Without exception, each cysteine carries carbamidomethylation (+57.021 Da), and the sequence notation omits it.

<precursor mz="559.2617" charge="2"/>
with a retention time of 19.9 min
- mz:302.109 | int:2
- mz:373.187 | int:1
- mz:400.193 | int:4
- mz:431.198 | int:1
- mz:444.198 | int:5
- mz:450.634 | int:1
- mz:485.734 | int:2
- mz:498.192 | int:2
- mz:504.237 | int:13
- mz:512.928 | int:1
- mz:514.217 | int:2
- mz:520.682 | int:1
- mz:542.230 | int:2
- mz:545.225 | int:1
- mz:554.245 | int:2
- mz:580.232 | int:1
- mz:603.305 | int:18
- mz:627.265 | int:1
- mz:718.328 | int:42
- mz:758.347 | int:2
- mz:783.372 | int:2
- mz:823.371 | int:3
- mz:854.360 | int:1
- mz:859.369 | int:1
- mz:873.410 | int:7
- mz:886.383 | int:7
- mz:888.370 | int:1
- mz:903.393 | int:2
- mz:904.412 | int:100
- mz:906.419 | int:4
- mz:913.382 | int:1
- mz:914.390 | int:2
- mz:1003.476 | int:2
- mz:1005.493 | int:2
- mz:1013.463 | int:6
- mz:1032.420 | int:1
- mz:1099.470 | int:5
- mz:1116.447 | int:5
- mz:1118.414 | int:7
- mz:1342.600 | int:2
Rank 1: NVWDVGGQDK 99%
PTMs: none; Molecular formula: C48H72N14O17; Monoisotopic mass: 1116.5200 Da; Intensity explained: 70%; Bond coverage: 5 of 9; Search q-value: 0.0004; Source protein: ADP-ribosylation factor 6 (PDIGIT_LOCUS5717, A0A9W4UDE7); Organism: Periconia digitata; Peptide ends: one end was not made by the enzyme
Peak annotations: 302.109: int(WD), 400.193: b3, 444.198: y8-NH3(2+), 498.192: b4-NH3, 504.237: y5, 603.305: y6, 718.328: y7, 904.412: y8, 1003.476: y9

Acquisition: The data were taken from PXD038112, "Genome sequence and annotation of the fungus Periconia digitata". Taxonomy: Periconia digitata. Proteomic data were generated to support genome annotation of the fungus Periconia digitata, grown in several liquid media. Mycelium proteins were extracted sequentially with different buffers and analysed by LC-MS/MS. Sample details: strain: Y3 (CNCM I-4278); material: mycelium. The digest was prepared with trypsin. Measured on timsTOF Pro.